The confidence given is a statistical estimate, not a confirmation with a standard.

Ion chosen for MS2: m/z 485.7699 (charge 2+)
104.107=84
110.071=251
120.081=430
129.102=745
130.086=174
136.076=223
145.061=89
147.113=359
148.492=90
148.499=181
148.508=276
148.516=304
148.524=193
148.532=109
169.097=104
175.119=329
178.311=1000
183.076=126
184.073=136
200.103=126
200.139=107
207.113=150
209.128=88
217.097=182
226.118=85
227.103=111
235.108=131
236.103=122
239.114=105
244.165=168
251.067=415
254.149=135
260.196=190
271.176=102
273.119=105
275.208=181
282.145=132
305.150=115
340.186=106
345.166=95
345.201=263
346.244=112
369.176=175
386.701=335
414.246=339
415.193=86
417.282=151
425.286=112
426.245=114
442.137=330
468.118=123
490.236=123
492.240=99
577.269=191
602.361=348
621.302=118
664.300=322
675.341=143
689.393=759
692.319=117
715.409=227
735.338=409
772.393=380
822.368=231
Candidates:
* [Gln->pyro-Glu]-QAVSGQAAKK, probability 0.99
Intensity explained: 28%
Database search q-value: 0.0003
From protein: Microtubule-associated protein 6 (MAP6, Q96JE9)
Location: 401-410
Neutral mass: 969.525 Da
Residues whose order the peaks leave open: Q1-A2, G5-Q6
Ion assignments:
104.107=84 "unknown"
110.071=251 "unknown"
120.081=430 "unknown"
129.102=745 "y(1)-H2O"
130.086=174 "y(1)-NH3"
136.076=223 "unknown"
145.061=89 "unknown"
147.113=359 "y(1)"
148.492=90 "unknown"
148.499=181 "unknown"
148.508=276 "unknown"
148.516=304 "unknown"
148.524=193 "unknown"
148.532=109 "unknown"
169.097=104 "unknown"
175.119=329 "unknown"
178.311=1000 "unknown"
183.076=126 "b(2)"
184.073=136 "unknown"
200.103=126 "unknown"
200.139=107 "unknown"
207.113=150 "unknown"
209.128=88 "unknown"
217.097=182 "unknown"
226.118=85 "unknown"
227.103=111 "unknown"
235.108=131 "unknown"
236.103=122 "unknown"
239.114=105 "unknown"
244.165=168 "unknown"
251.067=415 "unknown"
254.149=135 "a(3)"
260.196=190 "unknown"
271.176=102 "int. AAK"
273.119=105 "int. SGQ"
275.208=181 "y(2)"
282.145=132 "b(3)"
305.150=115 "unknown"
340.186=106 "unknown"
345.166=95 "unknown"
345.201=263 "y(7)^2"
346.244=112 "y(3)"
369.176=175 "b(4)"
386.701=335 "unknown"
414.246=339 "unknown"
415.193=86 "unknown"
417.282=151 "y(4)"
425.286=112 "unknown"
426.245=114 "unknown"
442.137=330 "unknown"
468.118=123 "unknown"
490.236=123 "unknown"
492.240=99 "unknown"
577.269=191 "unknown"
602.361=348 "y(6)"
621.302=118 "unknown"
664.300=322 "unknown"
675.341=143 "unknown"
689.393=759 "y(7)"
692.319=117 "unknown"
715.409=227 "unknown"
735.338=409 "unknown"
772.393=380 "unknown"
822.368=231 "unknown"

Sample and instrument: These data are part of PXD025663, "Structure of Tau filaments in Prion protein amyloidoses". The biological source of the sample is Homo sapiens. Conditions of this sample: material: frontal cortex; clinical group: Alzheimer disease; extract: sarkosyl-insoluble Tau fraction. Proteins were cut into peptides with trypsin. Fragmentation was carried out by HCD, with Orbitrap Fusion Lumos as the instrument.